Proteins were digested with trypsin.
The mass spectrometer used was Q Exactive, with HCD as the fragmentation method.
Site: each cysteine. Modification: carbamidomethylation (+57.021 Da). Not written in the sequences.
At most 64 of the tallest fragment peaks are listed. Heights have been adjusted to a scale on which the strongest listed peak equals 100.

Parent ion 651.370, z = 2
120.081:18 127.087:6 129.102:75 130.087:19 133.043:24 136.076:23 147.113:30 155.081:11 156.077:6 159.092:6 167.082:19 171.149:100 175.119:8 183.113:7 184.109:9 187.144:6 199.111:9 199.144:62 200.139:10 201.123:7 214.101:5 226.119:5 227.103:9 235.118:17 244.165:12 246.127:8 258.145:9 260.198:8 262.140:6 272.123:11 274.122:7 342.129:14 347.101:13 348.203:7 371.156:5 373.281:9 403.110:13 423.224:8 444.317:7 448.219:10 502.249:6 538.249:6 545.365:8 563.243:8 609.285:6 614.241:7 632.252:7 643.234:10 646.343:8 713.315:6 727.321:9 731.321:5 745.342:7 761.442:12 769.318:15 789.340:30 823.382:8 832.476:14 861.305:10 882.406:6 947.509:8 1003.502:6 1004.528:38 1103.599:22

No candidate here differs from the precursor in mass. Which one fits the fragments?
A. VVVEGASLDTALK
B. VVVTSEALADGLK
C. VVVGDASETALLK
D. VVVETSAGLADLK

Answer: C (VVVGDASETALLK).

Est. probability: 0.99
Explained peaks: 147.11: y(1) | 260.20: y(2) | 373.28: y(3) | 444.32: y(4) | 545.37: y(5) | 761.44: y(7) | 832.48: y(8) | 947.51: y(9) | 1004.53: y(10) | 1103.60: y(11) | 199.14: b(2) | 129.10: y(1)-H2O | 130.09: y(1)-NH3 | 171.15: a(2) | 272.12: internal VGD
Likely co-fragmented peptide: QMCICADFEK, 2+, precursor 651.27. Ions: 423.22: y(3) | 538.25: y(4) | 609.29: y(5) | 769.32: y(6) | 882.41: y(7)